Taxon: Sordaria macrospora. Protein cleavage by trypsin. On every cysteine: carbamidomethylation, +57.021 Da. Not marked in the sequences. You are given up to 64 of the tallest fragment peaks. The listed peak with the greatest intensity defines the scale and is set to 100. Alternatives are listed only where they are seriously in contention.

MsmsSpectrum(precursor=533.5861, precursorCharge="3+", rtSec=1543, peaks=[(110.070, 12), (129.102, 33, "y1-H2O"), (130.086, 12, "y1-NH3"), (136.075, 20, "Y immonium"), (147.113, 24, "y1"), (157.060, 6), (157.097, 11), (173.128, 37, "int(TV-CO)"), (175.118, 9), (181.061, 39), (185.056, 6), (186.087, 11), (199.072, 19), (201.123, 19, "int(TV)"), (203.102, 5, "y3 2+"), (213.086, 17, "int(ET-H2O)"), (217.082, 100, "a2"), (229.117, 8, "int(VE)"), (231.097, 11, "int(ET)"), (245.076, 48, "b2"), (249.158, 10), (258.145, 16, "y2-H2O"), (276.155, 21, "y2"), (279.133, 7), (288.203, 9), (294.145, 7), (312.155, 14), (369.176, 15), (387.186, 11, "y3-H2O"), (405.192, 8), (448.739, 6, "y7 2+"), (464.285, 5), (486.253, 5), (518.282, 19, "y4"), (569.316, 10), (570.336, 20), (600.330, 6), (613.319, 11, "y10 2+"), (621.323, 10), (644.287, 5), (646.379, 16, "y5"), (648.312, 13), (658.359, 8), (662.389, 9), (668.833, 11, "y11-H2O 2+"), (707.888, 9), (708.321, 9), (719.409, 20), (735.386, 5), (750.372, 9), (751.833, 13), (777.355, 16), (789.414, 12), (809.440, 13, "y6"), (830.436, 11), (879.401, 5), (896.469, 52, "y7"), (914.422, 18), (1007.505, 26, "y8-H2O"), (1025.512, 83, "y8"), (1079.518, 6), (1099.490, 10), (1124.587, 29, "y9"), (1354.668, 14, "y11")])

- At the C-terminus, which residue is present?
  Residue: lysine (K).

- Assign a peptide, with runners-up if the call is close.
  #1 DEETVESYKIEEK | 99%

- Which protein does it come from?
  UV excision repair protein RAD23 (SMACR_02013, A0A8S8ZUM0), residues 52 to 64.

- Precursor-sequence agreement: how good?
  The calculated m/z equals 533.5859; accordingly, the error equals +0.3 ppm.

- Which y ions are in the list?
  y1, y2, y3, y4, y5, y6, y7, y8, y9, y10 and y11.

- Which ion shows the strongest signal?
  m/z 217.082 = a2; the first 2 residues (DE), charge 1+, minus CO.